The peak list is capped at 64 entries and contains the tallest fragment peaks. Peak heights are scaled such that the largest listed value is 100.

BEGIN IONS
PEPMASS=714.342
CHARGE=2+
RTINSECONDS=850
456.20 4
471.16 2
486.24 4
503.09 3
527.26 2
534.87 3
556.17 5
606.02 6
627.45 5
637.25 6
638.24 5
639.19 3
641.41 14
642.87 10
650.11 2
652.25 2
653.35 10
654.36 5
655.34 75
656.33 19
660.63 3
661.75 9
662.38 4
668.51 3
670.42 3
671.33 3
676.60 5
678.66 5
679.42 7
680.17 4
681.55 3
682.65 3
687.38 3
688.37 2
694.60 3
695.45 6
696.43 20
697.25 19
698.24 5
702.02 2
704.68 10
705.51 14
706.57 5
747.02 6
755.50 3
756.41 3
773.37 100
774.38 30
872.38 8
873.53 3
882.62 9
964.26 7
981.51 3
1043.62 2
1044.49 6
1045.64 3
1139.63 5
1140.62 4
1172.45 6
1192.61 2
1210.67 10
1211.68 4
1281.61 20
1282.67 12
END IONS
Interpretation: AIAQGDVPNDSAAAQ [99%]
Mods: none | Molecular formula: C58H94N18O24 | Explained intensity: 58% | Source protein: RGG-containing_protein_2_-_putative (LINF_330007800, A0A6L0XML8) | Position in protein: 313-327 | Species: Leishmania infantum | Neutral mass: 1426.669 Da | Order taken from the database: A1-A3, G5-D6, P8-D10, S11-A12
Fragment annotation:
637.25  b7-H2O
655.34  b7
656.33  b7 13C
705.51  precursor-H2O++
773.37  y8
774.38  y8 13C
872.38  y9
873.53  y9 13C
981.51  b10
1044.49  y11
1045.64  y11 13C
1139.63  b12
1140.62  b12 13C
1172.45  y12
1192.61  b13-H2O
1210.67  b13
1211.68  b13 13C
1281.61  b14
1282.67  b14 13C

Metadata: Organism: Leishmania infantum. Sample details: material: promastigote cells; genotype: parental Cas9 T7 (untagged control); treatment: anti-myc pull-down, no bait (control); extract: anti-myc immunoprecipitate, on-bead tryptic digest. The proteins underwent trypsin digestion. The instrument was LTQ Orbitrap Velos, and the fragmentation method was CID. Fragment masses are of low resolution, good to about 0.5 m/z.